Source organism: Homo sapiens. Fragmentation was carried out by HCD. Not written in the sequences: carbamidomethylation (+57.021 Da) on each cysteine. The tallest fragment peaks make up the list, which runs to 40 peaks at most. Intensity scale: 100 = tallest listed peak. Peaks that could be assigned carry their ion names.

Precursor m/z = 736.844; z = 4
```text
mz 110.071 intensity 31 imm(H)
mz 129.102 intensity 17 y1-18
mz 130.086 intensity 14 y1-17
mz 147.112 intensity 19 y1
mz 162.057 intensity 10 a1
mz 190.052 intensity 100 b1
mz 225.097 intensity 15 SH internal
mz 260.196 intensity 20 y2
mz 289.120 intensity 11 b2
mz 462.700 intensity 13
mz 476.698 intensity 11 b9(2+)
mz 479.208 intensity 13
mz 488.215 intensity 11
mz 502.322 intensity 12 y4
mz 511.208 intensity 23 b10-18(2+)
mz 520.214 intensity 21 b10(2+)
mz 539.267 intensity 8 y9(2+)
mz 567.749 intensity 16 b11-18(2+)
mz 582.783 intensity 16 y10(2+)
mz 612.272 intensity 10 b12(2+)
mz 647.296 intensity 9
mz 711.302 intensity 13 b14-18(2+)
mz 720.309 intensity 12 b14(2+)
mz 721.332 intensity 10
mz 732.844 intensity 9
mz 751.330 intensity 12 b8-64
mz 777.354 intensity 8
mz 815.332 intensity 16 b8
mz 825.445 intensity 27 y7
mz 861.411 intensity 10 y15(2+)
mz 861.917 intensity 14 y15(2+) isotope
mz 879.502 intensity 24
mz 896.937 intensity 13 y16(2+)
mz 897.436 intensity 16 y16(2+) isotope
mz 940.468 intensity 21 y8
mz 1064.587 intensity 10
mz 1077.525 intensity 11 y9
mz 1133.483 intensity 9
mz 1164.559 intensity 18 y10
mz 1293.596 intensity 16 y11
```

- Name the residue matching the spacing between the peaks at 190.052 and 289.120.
  The gap is 99.068, which matches valine (V), residue mass 99.068.

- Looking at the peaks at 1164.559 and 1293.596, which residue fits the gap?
  The spacing comes out at 129.037. That corresponds to glutamate (E), residue mass 129.043.

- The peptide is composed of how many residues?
  Number of residues: 27.

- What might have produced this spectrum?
  1) (+42.01)-M(+15.99)VSSHSAGHSLASELVESHDGHEEIIK, very high